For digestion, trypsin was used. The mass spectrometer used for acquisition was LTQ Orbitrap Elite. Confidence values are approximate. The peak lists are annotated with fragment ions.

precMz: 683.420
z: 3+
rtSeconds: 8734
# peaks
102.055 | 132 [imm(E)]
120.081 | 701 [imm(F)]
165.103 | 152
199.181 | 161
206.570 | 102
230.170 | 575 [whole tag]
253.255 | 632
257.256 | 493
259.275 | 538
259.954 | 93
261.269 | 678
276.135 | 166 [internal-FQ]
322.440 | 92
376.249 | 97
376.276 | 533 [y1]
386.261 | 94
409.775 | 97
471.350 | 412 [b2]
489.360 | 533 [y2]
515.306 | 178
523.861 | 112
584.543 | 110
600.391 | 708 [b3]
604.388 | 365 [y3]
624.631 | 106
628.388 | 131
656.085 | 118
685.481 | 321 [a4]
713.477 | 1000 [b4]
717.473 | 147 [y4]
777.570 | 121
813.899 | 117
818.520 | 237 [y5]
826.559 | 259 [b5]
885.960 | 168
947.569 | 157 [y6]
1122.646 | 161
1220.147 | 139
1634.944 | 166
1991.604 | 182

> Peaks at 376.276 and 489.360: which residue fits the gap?
Peak-to-peak difference 113.084; matches leucine or isoleucine (L/I), residue mass 113.084.

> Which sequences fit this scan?
* LK[TMT6plex]ELIFQETLDLK[TMT6plex] (0.99)

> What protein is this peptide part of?
Mitogen-activated protein kinase (MGAL_10B053474, A0A8B6BY54), residues 503 to 515.

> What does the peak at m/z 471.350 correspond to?
The peak at m/z 471.350 is the ion b2, which here means the first 2 residues (LK), charge 1+.

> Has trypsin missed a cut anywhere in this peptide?
1 skipped, after K2.